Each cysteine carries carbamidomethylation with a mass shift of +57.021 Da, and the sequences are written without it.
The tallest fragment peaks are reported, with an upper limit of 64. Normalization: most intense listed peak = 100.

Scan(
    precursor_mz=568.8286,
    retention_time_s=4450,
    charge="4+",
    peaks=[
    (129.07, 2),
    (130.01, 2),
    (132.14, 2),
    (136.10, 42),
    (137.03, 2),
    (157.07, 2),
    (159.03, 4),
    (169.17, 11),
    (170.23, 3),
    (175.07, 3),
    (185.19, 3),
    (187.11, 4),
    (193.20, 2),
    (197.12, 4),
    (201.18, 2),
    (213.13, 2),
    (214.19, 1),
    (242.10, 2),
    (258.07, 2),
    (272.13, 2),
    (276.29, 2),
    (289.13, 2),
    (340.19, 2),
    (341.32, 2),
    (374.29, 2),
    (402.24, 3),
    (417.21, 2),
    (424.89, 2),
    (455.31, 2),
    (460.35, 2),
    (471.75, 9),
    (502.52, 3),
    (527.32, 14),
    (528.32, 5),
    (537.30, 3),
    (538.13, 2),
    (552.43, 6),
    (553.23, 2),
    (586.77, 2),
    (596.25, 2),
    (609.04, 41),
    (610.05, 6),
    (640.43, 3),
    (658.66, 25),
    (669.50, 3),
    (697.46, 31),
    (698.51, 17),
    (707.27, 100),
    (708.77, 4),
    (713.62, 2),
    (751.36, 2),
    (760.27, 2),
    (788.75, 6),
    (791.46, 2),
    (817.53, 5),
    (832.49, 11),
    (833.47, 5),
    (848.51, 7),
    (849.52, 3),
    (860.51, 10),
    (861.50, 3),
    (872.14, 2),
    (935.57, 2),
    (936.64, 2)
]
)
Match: RIAADIGYPVLVRPSYVLGGR, probability 99%
Mods: none | Theoretical neutral mass: 2271.2852 Da | Mass error: +0.1 ppm | Matched intensity: 74% | Bonds covered: 11 of 20 | Protein's organism: Mycolicibacterium smegmatis | Precursor neutral mass: 2271.285 Da
Ions assigned: 707.27: y13^2+, 136.10: imm(Y), 609.04: y11^2+, 697.46: b7, 658.66: y12^2+, 698.51: b7 iso1, 527.32: b5, 832.49: a8, 860.51: b8, 471.75: y13^3+, 848.51: y8, 552.43: y10^2+, 528.32: b5 iso1, 175.07: y1, 402.24: y4, 861.50: b8 iso1, 849.52: y8 iso1, 640.43: b6, 272.13: y3-NH3, 289.13: y3

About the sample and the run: The sample analysed here came from Mycolicibacterium smegmatis. The sample: material: whole cells; medium: Middlebrook 7H9; time: mid-exponential phase (OD600 0.8); genotype: wild type. The enzyme used for digestion was trypsin. The instrument in this experiment was Orbitrap Fusion. Fragments were measured at unit resolution, so match them within 0.5 m/z.